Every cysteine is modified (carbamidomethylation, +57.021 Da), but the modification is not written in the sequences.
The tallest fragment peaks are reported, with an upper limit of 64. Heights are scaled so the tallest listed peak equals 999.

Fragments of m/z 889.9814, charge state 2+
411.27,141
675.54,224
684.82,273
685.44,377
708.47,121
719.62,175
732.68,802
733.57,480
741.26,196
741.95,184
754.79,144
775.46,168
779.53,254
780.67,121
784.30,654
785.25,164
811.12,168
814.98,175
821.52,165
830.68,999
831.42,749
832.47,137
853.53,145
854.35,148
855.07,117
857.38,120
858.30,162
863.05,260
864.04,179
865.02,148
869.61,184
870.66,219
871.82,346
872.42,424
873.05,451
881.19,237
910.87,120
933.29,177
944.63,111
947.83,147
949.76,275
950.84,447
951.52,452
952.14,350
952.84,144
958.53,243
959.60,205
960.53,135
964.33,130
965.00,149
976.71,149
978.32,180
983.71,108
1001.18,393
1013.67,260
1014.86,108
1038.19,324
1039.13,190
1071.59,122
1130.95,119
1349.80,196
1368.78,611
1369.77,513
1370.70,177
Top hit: ALLLPAELAGPGEEGVSR
P(correct): 90%
Other possibilities: n/a
Calculated mass: 1777.9574 Da; Precursor error: -5.1 ppm; Share of listed intensity explained: 22%; Bonds covered: 4 of 17; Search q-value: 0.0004; Source protein: EGF-like domain-containing protein (CHLRE_08g382560v5, A0A2K3DI53); Precursor neutral mass: 1777.948 Da; Order taken from the database: A1-L4, P5-E7, A9-G10, P11-R18
Annotated peaks: 830.68 = y8, 958.53 = y10, 1071.59 = y11, 1368.78 = y14, 411.27 = b4, 708.47 = b7, 821.52 = b8, 949.76 = b10, 869.61 = y9-18, 881.19 = p-18^2, 1369.77 = y14 iso1

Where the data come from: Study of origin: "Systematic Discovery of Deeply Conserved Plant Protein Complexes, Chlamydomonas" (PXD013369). Derived from Chlamydomonas reinhardtii. Proteins were digested with trypsin. Fragment m/z values are accurate only to about 0.5.